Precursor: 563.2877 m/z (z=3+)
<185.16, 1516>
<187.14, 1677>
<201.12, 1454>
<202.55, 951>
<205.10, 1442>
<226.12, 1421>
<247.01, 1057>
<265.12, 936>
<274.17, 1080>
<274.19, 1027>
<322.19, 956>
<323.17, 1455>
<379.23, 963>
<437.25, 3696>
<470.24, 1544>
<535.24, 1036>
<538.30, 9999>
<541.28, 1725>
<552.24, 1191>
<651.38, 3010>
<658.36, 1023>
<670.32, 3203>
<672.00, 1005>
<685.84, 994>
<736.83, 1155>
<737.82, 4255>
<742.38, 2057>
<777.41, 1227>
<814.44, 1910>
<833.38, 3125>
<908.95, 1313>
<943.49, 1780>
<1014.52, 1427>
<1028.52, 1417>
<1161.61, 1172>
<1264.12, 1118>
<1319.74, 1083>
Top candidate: GFPPQFAEYLTYVR (99%)
Mods: none
Calculated mass: 1686.8406 Da
Cleavages seen: 8 of 13
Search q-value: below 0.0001
Protein: non-specific serine/threonine protein kinase (CTHT_0045140, G0S9A6)
Protein's organism: Chaetomium thermophilum
Neutral mass: 1686.841 Da
Residues whose order the peaks leave open: G1-F2, P3-F6, V13-R14
Fragment annotation: 274.19 -> y2 +VR, 437.25 -> y3 +Y, 538.30 -> y4 +T, 651.38 -> y5 +L, 814.44 -> y6 +Y, 943.49 -> y7 +E, 1014.52 -> y8 +A, 742.38 -> y12++, 205.10 -> b2 +GF, 226.12 -> int PQ, 265.12 -> int TY, 323.17 -> int PPQ, 470.24 -> int FPPQ, 541.28 -> int PPQFA, 670.32 -> int PPQFAE

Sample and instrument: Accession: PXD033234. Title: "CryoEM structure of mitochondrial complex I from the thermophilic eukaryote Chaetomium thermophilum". Organism: Thermochaetoides thermophila. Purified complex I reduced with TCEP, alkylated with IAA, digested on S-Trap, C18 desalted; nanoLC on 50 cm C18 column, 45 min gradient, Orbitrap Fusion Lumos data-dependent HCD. Conditions of this sample: material: purified mitochondrial complex I. The proteins were cleaved with trypsin. Fragmentation: HCD; instrument: Orbitrap Fusion Lumos.